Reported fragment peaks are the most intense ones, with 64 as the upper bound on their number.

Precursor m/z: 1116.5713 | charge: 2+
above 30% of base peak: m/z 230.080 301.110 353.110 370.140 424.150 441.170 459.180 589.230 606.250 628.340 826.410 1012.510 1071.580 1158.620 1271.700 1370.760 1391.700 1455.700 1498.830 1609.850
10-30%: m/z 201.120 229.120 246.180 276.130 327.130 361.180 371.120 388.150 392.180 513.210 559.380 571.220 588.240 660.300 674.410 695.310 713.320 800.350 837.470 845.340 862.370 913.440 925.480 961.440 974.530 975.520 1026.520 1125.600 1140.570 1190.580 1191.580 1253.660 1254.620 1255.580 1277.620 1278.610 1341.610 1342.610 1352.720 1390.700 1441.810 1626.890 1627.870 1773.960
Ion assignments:
* 246.180 = y2
* 559.380 = y5
* 674.410 = y6
* 837.470 = y7
* 974.530 = y8
* 1071.580 = y9
* 1158.620 = y10
* 1271.700 = y11
* 1370.760 = y12
* 1441.810 = y13
* 1498.830 = y14
* 1626.890 = y15
* 1773.960 = y16
* 230.080 = b2
* 301.110 = b3
* 388.150 = b4
* 459.180 = b5
* 606.250 = b6
* 862.370 = b9
* 961.440 = b10
* 1609.850 = y15-NH3
* 370.140 = b4-H2O
* 371.120 = b4-NH3
* 441.170 = b5-H2O
* 588.240 = b6-H2O
* 589.230 = b6-NH3
* 845.340 = b9-NH3
* 513.210 = internal PHYD
Top candidate: DNASAFQGAVISPHYDSLLVK
Estimated probability: 99%
Formula: C100H154N26O32; Share of listed intensity explained: 59%; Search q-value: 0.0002; Source protein: Pyruvate carboxylase, mitochondrial (Pc, P52873); Position in protein: 408-428; Organism: Rattus norvegicus; Neutral mass: 2231.128 Da; Order not shown by the fragments: D1-N2, S17-L19, V20-K21

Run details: The sample was prepared from Rattus norvegicus. Enzyme: trypsin. Acquisition instrument: Q Exactive HF-X.